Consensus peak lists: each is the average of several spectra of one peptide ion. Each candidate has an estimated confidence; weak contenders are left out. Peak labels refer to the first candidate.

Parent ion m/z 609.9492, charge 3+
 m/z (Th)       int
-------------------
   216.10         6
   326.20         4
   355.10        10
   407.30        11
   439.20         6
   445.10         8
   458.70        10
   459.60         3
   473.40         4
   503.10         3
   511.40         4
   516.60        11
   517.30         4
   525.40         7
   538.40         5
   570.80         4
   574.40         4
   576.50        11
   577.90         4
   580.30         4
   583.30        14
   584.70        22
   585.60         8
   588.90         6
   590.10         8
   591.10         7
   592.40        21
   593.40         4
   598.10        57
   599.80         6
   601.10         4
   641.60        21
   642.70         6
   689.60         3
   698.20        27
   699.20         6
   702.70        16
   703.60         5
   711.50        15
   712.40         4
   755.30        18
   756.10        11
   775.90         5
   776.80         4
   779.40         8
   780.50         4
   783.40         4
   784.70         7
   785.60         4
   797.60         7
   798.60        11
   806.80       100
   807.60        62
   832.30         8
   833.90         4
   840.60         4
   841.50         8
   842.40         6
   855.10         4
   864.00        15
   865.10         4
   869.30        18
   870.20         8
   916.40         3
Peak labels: y3 407.30 | y7 779.40 | y8 916.40 | y8^2 458.70 | y10^2 584.70 | y11^2 641.60 | y12^2 698.20 | y13^2 755.30 | y14^2 806.80 | y15^2 864.00 | b2 216.10 | b9^2 525.40 | b13^2 711.50 | b15^2 841.50 | b15-H2O^2 832.30 | y7+i 780.50
Leading candidate: TNCDLLHDHGEADFLK
Probability: 99%
Not ruled out: none found
Mods: none
Bond coverage: 10 of 15

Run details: The biological material was derived from Gallus gallus. Which fragmentation method? CID. Low-resolution MS/MS; allow 0.5 m/z on fragment masses.